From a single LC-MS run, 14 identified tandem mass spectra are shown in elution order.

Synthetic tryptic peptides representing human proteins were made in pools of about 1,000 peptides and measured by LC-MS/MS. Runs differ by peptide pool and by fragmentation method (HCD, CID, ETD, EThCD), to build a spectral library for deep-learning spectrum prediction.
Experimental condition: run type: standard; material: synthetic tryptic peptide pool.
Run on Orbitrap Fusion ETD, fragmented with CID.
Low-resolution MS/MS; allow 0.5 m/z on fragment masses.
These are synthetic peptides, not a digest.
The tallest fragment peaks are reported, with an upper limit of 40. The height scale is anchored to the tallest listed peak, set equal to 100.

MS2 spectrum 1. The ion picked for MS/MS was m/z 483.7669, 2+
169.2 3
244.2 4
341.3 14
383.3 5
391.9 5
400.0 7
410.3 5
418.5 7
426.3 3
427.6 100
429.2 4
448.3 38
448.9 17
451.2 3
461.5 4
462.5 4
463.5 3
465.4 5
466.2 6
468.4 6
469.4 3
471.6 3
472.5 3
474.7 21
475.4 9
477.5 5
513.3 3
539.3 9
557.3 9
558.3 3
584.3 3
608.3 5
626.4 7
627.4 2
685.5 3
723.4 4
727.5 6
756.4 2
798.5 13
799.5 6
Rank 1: QDTPALPPK (prob. 90%)
Modified residues: none; Monoisotopic mass: 965.5182 Da; Observed mass: 965.519 Da
Matched peaks: 341.3 y3 +PPK | 513.3 b5 | 626.4 b6 +L | 608.3 b6-H2O | 474.7 parent-H2O++ | 627.4 b6 iso1

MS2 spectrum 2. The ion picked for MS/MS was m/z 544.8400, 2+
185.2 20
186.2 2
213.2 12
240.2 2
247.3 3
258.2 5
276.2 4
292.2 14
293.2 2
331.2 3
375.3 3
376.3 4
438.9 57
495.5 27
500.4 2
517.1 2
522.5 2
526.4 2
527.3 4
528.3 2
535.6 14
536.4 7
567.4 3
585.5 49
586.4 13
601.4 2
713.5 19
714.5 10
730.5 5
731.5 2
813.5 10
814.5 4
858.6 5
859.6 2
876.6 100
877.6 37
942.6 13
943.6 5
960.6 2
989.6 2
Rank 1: VIYKPIVEK (prob. 99%)
Modified residues: none; Monoisotopic mass: 1087.6641 Da; Observed mass: 1087.665 Da
Matched peaks: 276.2 y2 +EK | 375.3 y3 +V | 585.5 y5 +PI | 713.5 y6 +K | 876.6 y7 +Y | 438.9 y7++ | 989.6 y8 +I | 495.5 y8++ | 213.2 b2 +VI | 376.3 b3 +Y | 601.4 b5 +KP | 813.5 b7 +IV | 942.6 b8 +E | 258.2 y2-H2O | 567.4 y5-H2O | 858.6 y7-H2O | 292.2 b5-H2O++ | 185.2 a2 | 586.4 y5 iso1 | 814.5 b7 iso1 | 877.6 y7 iso1 | 943.6 b8 iso1

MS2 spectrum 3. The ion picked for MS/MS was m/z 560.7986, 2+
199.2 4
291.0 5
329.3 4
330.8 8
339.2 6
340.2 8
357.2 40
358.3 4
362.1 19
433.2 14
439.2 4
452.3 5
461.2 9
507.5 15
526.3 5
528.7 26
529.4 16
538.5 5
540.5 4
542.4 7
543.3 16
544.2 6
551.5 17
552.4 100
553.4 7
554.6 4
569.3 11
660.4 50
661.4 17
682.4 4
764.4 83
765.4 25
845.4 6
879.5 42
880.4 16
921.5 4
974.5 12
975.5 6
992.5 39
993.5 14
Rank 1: KIDPDLYEK (prob. 99%)
Modified residues: none; Monoisotopic mass: 1119.5812 Da; Observed mass: 1119.583 Da
Matched peaks: 439.2 y3 +YEK | 764.4 y6 +PDL | 879.5 y7 +D | 992.5 y8 +I | 357.2 b3 +KID | 569.3 b5 +PD | 682.4 b6 +L | 845.4 b7 +Y | 974.5 b8 +E | 339.2 b3-H2O | 340.2 b3-NH3 | 329.3 a3 | 358.3 b3 iso1 | 765.4 y6 iso1 | 880.4 y7 iso1 | 993.5 y8 iso1

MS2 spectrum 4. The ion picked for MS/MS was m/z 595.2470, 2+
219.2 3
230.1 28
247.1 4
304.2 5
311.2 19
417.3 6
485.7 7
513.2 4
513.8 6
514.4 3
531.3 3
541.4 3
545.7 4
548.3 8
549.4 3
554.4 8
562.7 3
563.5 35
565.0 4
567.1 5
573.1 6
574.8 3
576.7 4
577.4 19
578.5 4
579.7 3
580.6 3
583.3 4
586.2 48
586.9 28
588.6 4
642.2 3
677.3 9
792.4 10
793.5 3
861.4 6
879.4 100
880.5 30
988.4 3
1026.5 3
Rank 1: YM(ox)SDEMLER (prob. 99%)
Modified residues: oxidation on M2; Monoisotopic mass: 1188.4791 Da; Observed mass: 1188.479 Da
Matched peaks: 304.2 y2 +ER | 417.3 y3 +L | 548.3 y4 +M | 677.3 y5 +E | 792.4 y6 +D | 879.4 y7 +S | 1026.5 y8 +M(ox) | 513.8 y8++ | 311.2 b2 +YM(ox) | 513.2 b4 +SD | 642.2 b5 +E | 531.3 y4-NH3 | 861.4 y7-H2O | 586.2 parent-H2O++ | 549.4 y4 iso1 | 793.5 y6 iso1 | 880.5 y7 iso1

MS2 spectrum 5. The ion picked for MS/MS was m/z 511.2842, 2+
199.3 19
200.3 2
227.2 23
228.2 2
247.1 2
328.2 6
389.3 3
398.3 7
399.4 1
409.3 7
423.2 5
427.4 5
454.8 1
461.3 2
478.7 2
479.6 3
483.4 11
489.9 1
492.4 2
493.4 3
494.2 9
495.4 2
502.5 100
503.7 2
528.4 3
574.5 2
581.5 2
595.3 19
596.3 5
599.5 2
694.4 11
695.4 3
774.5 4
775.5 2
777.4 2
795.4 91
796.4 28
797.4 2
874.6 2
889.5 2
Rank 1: LITVTAM(ox)EK (prob. 99%)
Modified residues: oxidation on M7; Monoisotopic mass: 1020.5525 Da; Observed mass: 1020.554 Da
Matched peaks: 423.2 y3 +M(ox)EK | 494.2 y4 +A | 595.3 y5 +T | 694.4 y6 +V | 795.4 y7 +T | 398.3 y7++ | 227.2 b2 +LI | 328.2 b3 +T | 427.4 b4 +V | 528.4 b5 +T | 777.4 y7-H2O | 389.3 y7-H2O++ | 409.3 b4-H2O | 581.5 b6-H2O | 199.3 a2 | 502.5 parent-H2O++ | 495.4 y4 iso1 | 596.3 y5 iso1 | 695.4 y6 iso1 | 796.4 y7 iso1

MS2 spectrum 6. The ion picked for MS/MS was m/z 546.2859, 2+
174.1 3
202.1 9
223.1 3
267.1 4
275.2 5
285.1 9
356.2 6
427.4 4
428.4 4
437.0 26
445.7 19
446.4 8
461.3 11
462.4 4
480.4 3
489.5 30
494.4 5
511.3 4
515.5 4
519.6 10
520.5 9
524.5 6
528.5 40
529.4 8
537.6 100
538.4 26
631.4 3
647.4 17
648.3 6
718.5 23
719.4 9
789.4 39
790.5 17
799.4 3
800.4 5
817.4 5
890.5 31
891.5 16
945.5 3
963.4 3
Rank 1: NSTAAWWKK (prob. 99%)
Modified residues: none; Monoisotopic mass: 1090.5560 Da; Observed mass: 1090.557 Da
Matched peaks: 461.3 y3 +WKK | 647.4 y4 +W | 718.5 y5 +A | 789.4 y6 +A | 890.5 y7 +T | 445.7 y7++ | 489.5 y8++ +S | 202.1 b2 +NS | 631.4 b6 | 817.4 b7 +W | 945.5 b8 +K | 437.0 y7-H2O++ | 285.1 b3-H2O | 356.2 b4-H2O | 799.4 b7-H2O | 800.4 b7-NH3 | 174.1 a2 | 537.6 parent-H2O++ | 462.4 y3 iso1 | 648.3 y4 iso1 | 719.4 y5 iso1 | 790.5 y6 iso1 | 891.5 y7 iso1

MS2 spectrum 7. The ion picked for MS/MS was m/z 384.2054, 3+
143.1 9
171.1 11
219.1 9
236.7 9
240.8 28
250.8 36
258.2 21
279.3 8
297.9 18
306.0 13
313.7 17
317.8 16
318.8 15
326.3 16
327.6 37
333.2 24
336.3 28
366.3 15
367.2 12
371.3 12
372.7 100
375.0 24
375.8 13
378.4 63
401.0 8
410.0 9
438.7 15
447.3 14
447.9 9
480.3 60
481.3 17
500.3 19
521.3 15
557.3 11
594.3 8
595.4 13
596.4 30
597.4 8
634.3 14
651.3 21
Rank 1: TRLEGNFWK (prob. 99%)
Modified residues: none; Monoisotopic mass: 1149.5931 Da; Observed mass: 1149.594 Da
Matched peaks: 333.2 y2 +WK | 480.3 y3 +F | 240.8 y3++ | 594.3 y4 +N | 297.9 y4++ | 651.3 y5 +G | 326.3 y5++ | 447.3 y7++ +LE | 258.2 b2 +TR | 371.3 b3 +L | 500.3 b4 +E | 250.8 b4++ | 557.3 b5 +G | 279.3 b5++ | 336.3 b6++ +N | 410.0 b7++ +F | 378.4 parent-H2O+++ | 481.3 y3 iso1

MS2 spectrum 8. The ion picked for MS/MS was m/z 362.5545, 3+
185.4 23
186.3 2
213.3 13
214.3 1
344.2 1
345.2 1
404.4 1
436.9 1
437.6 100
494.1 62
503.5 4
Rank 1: VLARLEWAK (prob. 90%)
Modified residues: none; Monoisotopic mass: 1084.6393 Da; Observed mass: 1084.642 Da
Matched peaks: 437.6 y7++ | 494.1 y8++ +L | 213.3 b2 +VL | 185.4 a2 or b5+++

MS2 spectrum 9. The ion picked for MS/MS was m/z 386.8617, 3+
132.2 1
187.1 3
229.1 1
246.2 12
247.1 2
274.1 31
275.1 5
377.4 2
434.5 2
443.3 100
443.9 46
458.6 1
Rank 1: SWPSFLEHR (prob. 90%)
Modified residues: none; Monoisotopic mass: 1157.5618 Da; Observed mass: 1157.563 Da
Matched peaks: 443.3 y7++ | 274.1 b2 +SW | 246.2 a2

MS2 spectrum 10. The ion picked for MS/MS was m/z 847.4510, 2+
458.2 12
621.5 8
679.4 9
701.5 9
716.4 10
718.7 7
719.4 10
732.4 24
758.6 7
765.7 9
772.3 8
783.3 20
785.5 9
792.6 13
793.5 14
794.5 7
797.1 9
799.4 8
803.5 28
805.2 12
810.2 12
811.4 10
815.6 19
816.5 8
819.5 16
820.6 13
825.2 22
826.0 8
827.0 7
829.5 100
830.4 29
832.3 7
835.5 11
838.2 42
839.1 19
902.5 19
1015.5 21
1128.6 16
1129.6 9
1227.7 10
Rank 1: (pyro)-QKQVVILSQDSFYR (prob. 90%)
Modified residues: cyclisation to pyroglutamate on the N-terminus; Monoisotopic mass: 1692.8835 Da; Observed mass: 1692.887 Da
Matched peaks: 815.6 y6 | 902.5 y7 +S | 1015.5 y8 +L | 1128.6 y9 +I | 1227.7 y10 +V | 679.4 b6 | 792.6 b7 +L | 838.2 parent-H2O++ | 816.5 y6 iso1 | 1129.6 y9 iso1

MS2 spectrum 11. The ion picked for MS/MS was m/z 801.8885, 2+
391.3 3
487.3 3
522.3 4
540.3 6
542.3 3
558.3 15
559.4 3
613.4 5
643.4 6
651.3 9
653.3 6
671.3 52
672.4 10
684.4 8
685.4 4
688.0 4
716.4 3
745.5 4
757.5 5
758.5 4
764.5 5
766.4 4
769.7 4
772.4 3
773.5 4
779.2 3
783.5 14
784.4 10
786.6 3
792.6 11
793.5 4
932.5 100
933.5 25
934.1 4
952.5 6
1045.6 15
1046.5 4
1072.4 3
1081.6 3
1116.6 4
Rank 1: DLEEALPALEEAM(ox)R (prob. 99%)
Modified residues: oxidation on M13; Monoisotopic mass: 1601.7607 Da; Observed mass: 1601.762 Da
Matched peaks: 522.3 y4 | 651.3 y5 +E | 764.5 y6 +L | 932.5 y8 +PA | 1045.6 y9 +L | 1116.6 y10 +A | 688.0 y12++ +EE | 487.3 b4 | 558.3 b5 +A | 671.3 b6 +L | 952.5 b9 +PAL | 1081.6 b10 +E | 540.3 b5-H2O | 653.3 b6-H2O | 643.4 a6 | 792.6 parent-H2O++ | 559.4 b5 iso1 | 672.4 b6 iso1 | 933.5 y8 iso1 | 1046.5 y9 iso1

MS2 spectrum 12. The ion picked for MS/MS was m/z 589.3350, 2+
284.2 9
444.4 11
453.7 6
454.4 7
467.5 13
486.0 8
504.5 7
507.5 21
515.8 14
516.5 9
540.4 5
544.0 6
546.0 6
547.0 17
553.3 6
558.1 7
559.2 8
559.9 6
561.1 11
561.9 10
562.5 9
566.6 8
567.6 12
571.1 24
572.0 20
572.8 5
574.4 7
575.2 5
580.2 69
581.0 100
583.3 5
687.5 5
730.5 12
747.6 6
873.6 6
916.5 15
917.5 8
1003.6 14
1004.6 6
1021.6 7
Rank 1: FPWFRLVGR (prob. 99%)
Modified residues: none; Monoisotopic mass: 1176.6556 Da; Observed mass: 1176.655 Da
Matched peaks: 444.4 y4 | 747.6 y6 +FR | 467.5 y7++ +W | 515.8 y8++ +P | 1003.6 b8 | 583.3 y5-NH3 | 730.5 y6-NH3 | 916.5 y7-NH3 | 580.2 parent-H2O++ | 917.5 y7-NH3 iso1 | 1004.6 b8 iso1

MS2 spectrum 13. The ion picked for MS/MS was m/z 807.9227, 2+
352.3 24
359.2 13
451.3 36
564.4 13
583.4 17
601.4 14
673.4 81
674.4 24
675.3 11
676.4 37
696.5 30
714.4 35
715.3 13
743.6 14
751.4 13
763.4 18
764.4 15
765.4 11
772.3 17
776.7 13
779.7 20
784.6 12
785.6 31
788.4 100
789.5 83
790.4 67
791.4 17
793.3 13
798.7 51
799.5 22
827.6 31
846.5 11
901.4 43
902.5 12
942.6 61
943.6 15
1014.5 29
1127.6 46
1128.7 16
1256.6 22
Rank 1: TLC(cam)LLILDPGC(cam)PSR (prob. 90%)
Modified residues: carbamidomethylation on C3 and carbamidomethylation on C11; Monoisotopic mass: 1613.8269 Da; Observed mass: 1613.831 Da
Matched peaks: 359.2 y3 +PSR | 673.4 y6 +PGC(cam) | 788.4 y7 +D | 901.4 y8 +L | 451.3 y8++ | 1014.5 y9 +I | 1127.6 y10 +L | 564.4 y10++ | 601.4 b5 | 714.4 b6 +I | 827.6 b7 +L | 942.6 b8 +D | 1256.6 b11 +PGC(cam) | 583.4 b5-H2O | 696.5 b6-H2O | 798.7 parent-H2O++ | 674.4 y6 iso1 | 715.3 b6 iso1 | 902.5 y8 iso1 | 943.6 b8 iso1 | 1128.7 y10 iso1

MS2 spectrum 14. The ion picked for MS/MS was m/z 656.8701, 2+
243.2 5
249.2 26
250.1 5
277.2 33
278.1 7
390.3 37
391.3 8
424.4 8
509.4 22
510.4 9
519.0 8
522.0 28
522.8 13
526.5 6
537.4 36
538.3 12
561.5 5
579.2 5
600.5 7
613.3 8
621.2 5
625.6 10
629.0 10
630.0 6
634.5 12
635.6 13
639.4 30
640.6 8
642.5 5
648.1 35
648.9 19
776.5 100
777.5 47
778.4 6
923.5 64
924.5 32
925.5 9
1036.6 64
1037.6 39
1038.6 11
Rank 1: LYLFPTFLGNK (prob. 99%)
Modified residues: none; Monoisotopic mass: 1311.7227 Da; Observed mass: 1311.726 Da
Matched peaks: 776.5 y7 | 923.5 y8 +F | 1036.6 y9 +L | 519.0 y9++ | 600.5 y10++ +Y | 277.2 b2 +LY | 390.3 b3 +L | 537.4 b4 +F | 243.2 y2-H2O | 249.2 a2 | 509.4 a4 | 648.1 parent-H2O++ | 391.3 b3 iso1 | 538.3 b4 iso1 | 777.5 y7 iso1 | 924.5 y8 iso1 | 1037.6 y9 iso1